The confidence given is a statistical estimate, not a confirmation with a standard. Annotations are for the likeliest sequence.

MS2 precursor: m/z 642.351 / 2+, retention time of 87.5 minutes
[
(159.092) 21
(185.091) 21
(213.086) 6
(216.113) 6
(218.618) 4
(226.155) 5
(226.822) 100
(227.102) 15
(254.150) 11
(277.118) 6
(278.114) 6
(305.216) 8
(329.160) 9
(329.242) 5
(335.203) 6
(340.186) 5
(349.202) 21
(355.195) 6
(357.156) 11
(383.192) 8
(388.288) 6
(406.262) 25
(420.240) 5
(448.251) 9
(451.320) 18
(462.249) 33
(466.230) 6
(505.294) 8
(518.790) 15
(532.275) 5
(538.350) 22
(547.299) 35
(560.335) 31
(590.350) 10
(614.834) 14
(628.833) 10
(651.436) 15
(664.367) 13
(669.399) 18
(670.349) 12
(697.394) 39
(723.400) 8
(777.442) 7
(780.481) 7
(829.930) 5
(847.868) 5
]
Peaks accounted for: Imm-W (159.092), cleaved tag (305.216), a3 (329.160), b3 (357.156), y1 (451.320), y2 (538.350), y3 (651.436), y4 (780.481)
Match: (+42.01)-AGWFELSK(+304.21)
Chance of being right: 99%
Modified residues: acetylation on the N-terminus and a TMTpro tag on K8; Explained intensity: 17%; Backbone bonds with an ion: 5 of 7; Residues the ladder does not order: A1-W3

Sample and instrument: Protease for the digest: trypsin. Instrument = Orbitrap Fusion Lumos.